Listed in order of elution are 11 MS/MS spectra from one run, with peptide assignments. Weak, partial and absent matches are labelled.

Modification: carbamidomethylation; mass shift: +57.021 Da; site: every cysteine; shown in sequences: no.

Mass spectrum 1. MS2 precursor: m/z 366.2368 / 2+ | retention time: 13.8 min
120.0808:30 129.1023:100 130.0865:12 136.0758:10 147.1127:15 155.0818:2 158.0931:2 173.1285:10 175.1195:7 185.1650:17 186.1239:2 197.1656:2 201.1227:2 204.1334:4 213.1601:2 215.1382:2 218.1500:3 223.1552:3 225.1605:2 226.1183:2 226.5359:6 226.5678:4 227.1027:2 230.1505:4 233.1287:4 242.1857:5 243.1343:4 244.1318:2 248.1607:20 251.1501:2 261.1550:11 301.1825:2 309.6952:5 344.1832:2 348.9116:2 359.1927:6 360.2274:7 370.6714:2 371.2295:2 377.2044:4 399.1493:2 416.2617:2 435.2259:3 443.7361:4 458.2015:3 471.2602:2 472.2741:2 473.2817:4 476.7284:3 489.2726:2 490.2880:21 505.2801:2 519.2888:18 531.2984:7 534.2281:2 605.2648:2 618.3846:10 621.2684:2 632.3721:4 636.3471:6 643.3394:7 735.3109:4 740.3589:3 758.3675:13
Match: none found

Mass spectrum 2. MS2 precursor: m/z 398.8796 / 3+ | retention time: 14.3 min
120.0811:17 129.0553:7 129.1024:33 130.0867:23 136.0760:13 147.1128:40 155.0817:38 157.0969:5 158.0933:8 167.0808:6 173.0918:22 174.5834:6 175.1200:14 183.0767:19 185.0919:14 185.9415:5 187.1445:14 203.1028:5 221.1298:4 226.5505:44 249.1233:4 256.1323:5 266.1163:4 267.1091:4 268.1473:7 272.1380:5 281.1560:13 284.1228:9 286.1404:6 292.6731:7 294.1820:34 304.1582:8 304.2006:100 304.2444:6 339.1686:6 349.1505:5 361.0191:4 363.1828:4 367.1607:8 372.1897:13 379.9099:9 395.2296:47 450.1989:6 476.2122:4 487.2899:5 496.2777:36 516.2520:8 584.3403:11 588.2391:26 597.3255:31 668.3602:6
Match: none found

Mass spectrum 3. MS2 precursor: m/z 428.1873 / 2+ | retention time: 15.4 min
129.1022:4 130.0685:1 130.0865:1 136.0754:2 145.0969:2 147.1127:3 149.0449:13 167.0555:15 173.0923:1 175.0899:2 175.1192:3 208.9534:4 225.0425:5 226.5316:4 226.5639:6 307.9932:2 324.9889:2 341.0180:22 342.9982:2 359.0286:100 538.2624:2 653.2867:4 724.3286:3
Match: MADEYAR
Estimated confidence: high, 85%
Labelled peaks:
136.0754  Y immonium
175.0899  a(2)
175.1192  y(1)
538.2624  y(4)
653.2867  y(5)
724.3286  y(6)

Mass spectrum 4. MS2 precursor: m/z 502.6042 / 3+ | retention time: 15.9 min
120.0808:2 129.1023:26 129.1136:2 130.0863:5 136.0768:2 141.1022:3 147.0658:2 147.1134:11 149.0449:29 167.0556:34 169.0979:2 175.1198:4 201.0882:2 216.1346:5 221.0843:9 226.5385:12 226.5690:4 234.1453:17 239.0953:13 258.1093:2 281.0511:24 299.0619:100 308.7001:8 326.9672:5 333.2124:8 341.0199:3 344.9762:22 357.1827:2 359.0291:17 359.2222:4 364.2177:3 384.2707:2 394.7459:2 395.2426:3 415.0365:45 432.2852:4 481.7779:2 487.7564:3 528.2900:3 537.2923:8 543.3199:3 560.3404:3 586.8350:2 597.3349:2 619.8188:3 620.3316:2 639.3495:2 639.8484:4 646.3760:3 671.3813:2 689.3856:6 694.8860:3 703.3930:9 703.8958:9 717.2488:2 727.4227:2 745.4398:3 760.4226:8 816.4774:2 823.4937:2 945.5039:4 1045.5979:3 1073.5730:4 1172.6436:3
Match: APVATDEPKPAAGPGK
Estimated confidence: low, 45%
Labelled peaks:
129.1023  y(1)-18
130.0863  y(1)-17
141.1022  a(2)
147.1134  y(1)
169.0979  b(2)
597.3349  y(7)
619.8188  y(13)^2
Likely also present: VKRPYTAEQVVSK/3 at m/z 502.29, with y(2) 234.1453, y(3) 333.2124, b(3) 384.2707, y(4) 432.2852, y(5) 560.3404, y(6) 689.3856, b(6) 745.4398, y(7) 760.4226, b(7) 816.4774, b(9) 1073.5730, b(10) 1172.6436

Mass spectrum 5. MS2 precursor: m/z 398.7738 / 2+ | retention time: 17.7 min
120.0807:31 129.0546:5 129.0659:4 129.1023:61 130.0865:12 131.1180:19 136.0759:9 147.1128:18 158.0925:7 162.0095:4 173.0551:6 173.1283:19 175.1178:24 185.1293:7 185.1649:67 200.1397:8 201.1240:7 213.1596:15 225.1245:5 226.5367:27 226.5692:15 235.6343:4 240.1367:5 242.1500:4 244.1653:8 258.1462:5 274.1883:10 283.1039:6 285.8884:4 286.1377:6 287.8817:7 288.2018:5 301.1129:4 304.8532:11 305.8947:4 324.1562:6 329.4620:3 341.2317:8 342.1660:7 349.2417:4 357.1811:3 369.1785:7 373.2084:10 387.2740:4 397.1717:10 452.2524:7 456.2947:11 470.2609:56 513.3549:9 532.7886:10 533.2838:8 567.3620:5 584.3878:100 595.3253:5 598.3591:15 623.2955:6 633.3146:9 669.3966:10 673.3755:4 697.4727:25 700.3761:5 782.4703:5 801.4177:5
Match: VIALRPK
Estimated confidence: moderate, 70%
Labelled peaks:
129.1023  y(1)-18
130.0865  y(1)-17
147.1128  y(1)
185.1649  a(2)
213.1596  b(2)
244.1653  y(2)
341.2317  internal ALR
349.2417  y(6)^2
513.3549  y(4)
567.3620  y(5)-17
584.3878  y(5)
697.4727  y(6)
Likely also present: LQGDLAKPPEK/3 at m/z 399.23, with b(2) 242.1500, y(3) 373.2084, y(4) 470.2609, y(5) 598.3591, y(6) 669.3966

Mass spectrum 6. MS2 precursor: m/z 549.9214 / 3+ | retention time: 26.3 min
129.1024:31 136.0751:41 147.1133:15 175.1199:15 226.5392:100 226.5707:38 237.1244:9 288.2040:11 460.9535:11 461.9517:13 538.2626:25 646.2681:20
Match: KDEESGLSTYYNNK
Estimated confidence: low, 60%
Labelled peaks:
129.1024  y(1)-18
136.0751  Y immonium
147.1133  y(1)
538.2626  y(4)
646.2681  b(6)

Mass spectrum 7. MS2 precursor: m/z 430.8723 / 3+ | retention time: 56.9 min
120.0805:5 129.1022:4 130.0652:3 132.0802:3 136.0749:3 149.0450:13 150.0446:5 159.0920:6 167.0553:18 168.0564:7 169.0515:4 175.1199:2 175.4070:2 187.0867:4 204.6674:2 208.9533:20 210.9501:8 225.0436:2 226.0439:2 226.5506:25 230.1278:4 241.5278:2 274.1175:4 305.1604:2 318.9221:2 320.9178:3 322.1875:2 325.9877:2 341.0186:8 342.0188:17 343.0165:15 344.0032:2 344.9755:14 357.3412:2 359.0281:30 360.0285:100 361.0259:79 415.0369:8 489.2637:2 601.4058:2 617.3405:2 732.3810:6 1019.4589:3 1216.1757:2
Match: AWDWDKQWR
Estimated confidence: moderate, 65%
Labelled peaks:
159.0920  W immonium
175.1199  y(1)
230.1278  a(2)
489.2637  y(3)
617.3405  y(4)
732.3810  y(5)

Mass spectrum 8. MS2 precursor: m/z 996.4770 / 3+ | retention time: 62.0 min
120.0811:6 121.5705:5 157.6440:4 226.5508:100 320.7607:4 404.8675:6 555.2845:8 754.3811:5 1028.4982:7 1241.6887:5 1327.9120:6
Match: FTDPTGAELPPKGYDPGQNTFQAPPADR
Estimated confidence: low, 60%
Labelled peaks:
120.0811  F immonium
555.2845  y(5)
754.3811  y(7)
1028.4982  y(19)^2

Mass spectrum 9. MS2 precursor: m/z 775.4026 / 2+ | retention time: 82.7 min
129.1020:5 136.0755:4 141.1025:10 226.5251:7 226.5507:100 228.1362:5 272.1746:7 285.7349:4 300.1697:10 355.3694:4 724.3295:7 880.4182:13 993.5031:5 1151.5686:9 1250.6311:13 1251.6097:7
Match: LWVGTLGVGTDEFR
Estimated confidence: high, 90%
Labelled peaks:
272.1746  a(2)
300.1697  b(2)
724.3295  y(6)
880.4182  y(8)
993.5031  y(9)
1151.5686  y(11)
1250.6311  y(12)

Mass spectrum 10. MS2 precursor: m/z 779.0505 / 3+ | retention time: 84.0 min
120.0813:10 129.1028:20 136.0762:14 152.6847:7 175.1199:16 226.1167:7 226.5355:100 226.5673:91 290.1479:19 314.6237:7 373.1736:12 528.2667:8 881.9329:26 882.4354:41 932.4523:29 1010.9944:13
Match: DSLGVTPIYWRPPYGDIDDR
Estimated confidence: high, 90%
Labelled peaks:
136.0762  Y immonium
175.1199  y(1)
290.1479  y(2)
373.1736  b(4)
881.9329  y(14)^2
882.4354  y(14)^2 iso1
932.4523  y(15)^2

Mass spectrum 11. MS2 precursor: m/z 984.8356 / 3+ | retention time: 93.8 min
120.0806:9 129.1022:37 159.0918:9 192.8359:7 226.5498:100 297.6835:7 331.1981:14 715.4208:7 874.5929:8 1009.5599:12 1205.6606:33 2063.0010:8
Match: IKTDEGNLDWVFNNTPVFFIRDPSK
Estimated confidence: low, 60%
Labelled peaks:
120.0806  F immonium
129.1022  y(1)-18
159.0918  W immonium
331.1981  y(3)
715.4208  y(6)
1009.5599  y(8)
1205.6606  y(10)

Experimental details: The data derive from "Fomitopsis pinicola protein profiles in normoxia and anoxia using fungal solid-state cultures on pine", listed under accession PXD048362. The sample was prepared from Fomitopsis pinicola. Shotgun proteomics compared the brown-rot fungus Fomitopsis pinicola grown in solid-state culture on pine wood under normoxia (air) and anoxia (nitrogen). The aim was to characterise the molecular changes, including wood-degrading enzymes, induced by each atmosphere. The proteins underwent trypsin digestion. Recorded on Orbitrap Exploris 480.